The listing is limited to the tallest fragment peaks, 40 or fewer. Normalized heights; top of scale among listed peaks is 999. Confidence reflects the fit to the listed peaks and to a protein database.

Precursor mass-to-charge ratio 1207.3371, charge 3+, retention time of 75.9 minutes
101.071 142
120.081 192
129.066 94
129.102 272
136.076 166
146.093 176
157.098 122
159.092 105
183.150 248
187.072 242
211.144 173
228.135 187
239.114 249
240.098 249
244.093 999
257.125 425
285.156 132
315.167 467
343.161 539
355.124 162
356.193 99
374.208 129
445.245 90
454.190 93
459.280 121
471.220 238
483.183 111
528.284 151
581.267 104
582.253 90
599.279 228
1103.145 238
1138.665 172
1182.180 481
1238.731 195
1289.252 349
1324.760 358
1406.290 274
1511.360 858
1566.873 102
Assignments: 459.280 is y(4), 1103.145 is y(20) 2+, 1138.665 is y(21) 2+ +A, 1182.180 is y(22) 2+ +S, 1238.731 is y(23) 2+ +I, 1289.252 is y(24) 2+ +T, 1324.760 is y(25) 2+ +A, 1406.290 is y(26) 2+ +Y, 1511.360 is y(28) 2+ +PI, 187.072 is b(2) +DA, 244.093 is b(3) +G, 343.161 is b(4) +V, 471.220 is b(5) +Q, 599.279 is b(6) +Q, 1566.873 is y(29)-NH3 2+, 454.190 is b(5)-NH3, 581.267 is b(6)-H2O, 582.253 is b(6)-NH3, 315.167 is a(4), 129.066 is int AG, 129.102 is int GV-CO, 157.098 is int GV, 183.150 is int PI-CO, 211.144 is int PI, 228.135 is int VQ, 257.125 is int QQ, 285.156 is int GVQ, 356.193 is int VQQ, 374.208 is int PIY, 445.245 is int PIYA, 101.071 is immonium Q, 120.081 is immonium F, 136.076 is immonium Y
Candidate: DAGVQQPIYATISAGVVNTIFTLLSLFLVERAGR (prob. 0.90)
Mods: none | Formula: C165H267N43O48 | Theoretical neutral mass: 3618.9774 Da | Error: +3.3 ppm | Matched intensity: 88% | Protein match: Solute carrier family 2, facilitated glucose transporter member 14 (SLC2A14, Q8TDB8) | Residues: 322-355 | Taxon: Homo sapiens | Neutral mass: 3618.989 Da | Order taken from the database: D1-A2, P7-I8, G15-E30, R31-R34

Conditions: The biological source of the sample is Homo sapiens. Sample details: material: ejaculated spermatozoa. Peptides were produced with trypsin as the protease. Spectra were acquired by HCD fragmentation.